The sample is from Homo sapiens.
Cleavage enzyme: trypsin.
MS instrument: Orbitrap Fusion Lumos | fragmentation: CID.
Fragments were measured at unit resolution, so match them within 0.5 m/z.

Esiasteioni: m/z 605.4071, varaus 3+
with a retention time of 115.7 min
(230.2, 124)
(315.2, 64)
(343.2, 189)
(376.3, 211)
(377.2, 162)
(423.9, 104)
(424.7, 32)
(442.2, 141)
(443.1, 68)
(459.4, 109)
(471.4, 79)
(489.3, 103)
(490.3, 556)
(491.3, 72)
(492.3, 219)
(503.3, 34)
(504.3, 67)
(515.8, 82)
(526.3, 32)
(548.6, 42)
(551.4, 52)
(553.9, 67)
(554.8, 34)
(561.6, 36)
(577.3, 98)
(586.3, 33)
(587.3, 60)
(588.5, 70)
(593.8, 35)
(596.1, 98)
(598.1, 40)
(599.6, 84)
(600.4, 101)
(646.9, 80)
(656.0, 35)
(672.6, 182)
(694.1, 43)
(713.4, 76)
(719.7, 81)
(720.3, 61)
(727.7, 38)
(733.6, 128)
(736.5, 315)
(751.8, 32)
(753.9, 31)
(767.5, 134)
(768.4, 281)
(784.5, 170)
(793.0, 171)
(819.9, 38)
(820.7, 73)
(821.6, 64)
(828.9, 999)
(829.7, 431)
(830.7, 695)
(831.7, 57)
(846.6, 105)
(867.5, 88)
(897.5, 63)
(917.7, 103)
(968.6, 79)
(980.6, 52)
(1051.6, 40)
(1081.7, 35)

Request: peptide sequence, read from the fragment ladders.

The precursor ion (m/z 605.4071, charge 3+) has a neutral mass of 1813.199 Da.

From the C-terminus, the y series, with water plus one proton (19.018) as its origin:
y1 376.3: +357.3 = K(+229.16)
y2 733.6: +357.3 = K(+229.16)
y3 846.6: +113.0 = L/I
y4 917.7: +71.1 = A
MH+ minus the last y ion: 896.5 = a gap, left open

Starting from a proton (1.007), the b series reads from the N-terminus:
b1 343.2: +342.2 = L/I with the terminal +229.16
b2 471.4: +128.2 = Q
b3 600.4: +129.0 = E
b4 713.4: +113.0 = L/I
b5 784.5: +71.1 = A
b6 897.5: +113.0 = L/I
b7 968.6: +71.1 = A
b8 1081.7: +113.1 = L/I
MH+ less water exceeds the last b ion by 714.5, corresponding to possibly K(+229.16) + K(+229.16)

Matched to (tmt)-LQELALALK(tmt)K(tmt), 1813.201 Da calc. Telling L from I takes more than these masses.

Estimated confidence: 99%
Fragment assignments: y1 at 376.3 | y2 at 733.6 | y3 at 846.6 | y3^2 at 423.9 | y4 at 917.7 | y4^2 at 459.4 | y5^2 at 515.8 | y6^2 at 551.4 | y8^2 at 672.6 | y9^2 at 736.5 | b1 at 343.2 | b2 at 471.4 | b3 at 600.4 | b4 at 713.4 | b5 at 784.5 | b6 at 897.5 | b7 at 968.6 | b8 at 1081.7 | b5-NH3 at 767.5 | a1 at 315.2